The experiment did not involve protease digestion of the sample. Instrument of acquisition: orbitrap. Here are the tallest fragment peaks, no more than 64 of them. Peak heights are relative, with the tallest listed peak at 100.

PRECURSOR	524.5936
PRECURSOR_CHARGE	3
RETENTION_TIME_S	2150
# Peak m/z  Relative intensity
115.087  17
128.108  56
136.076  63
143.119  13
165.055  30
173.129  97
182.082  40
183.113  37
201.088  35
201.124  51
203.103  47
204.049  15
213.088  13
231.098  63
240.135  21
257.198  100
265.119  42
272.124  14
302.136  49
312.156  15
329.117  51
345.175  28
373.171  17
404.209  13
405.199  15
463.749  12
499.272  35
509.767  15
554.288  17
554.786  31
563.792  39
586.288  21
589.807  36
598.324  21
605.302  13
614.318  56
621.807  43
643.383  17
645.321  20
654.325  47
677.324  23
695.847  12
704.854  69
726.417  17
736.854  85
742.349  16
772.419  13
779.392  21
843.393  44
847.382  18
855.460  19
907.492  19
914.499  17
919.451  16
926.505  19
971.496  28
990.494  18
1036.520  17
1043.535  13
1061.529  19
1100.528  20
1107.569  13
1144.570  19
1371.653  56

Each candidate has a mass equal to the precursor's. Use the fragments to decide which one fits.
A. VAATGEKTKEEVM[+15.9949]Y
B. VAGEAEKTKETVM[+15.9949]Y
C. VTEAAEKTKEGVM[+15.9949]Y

Which one? C, VTEAAEKTKEGVM[+15.9949]Y.

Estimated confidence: confident
Interpreted peaks:
mz,ion
136.076,imm(Y)
173.129,a_2+
182.082,y_1+
183.113,b_2-H2O+
201.124,b_2+
265.119,y_2-CH4SO+
272.124,int(EAA)
302.136,int(TEA)
312.156,b_3-H2O+
329.117,y_2+
373.171,int(TEAA)
554.288,y_10-CH4SO++
563.792,b_11-H2O++
586.288,y_10++
589.807,y_11-CH4SO++
621.807,y_11++
677.324,y_12-H2O++
695.847,b_13++
704.854,y_13-CH4SO++
736.854,y_13++
742.349,y_6+
779.392,y_7-CH4SO+
843.393,y_7+
907.492,y_8-CH4SO+
971.496,y_8+
1100.528,y_9+
1107.569,y_10-CH4SO+
1371.653,y_12+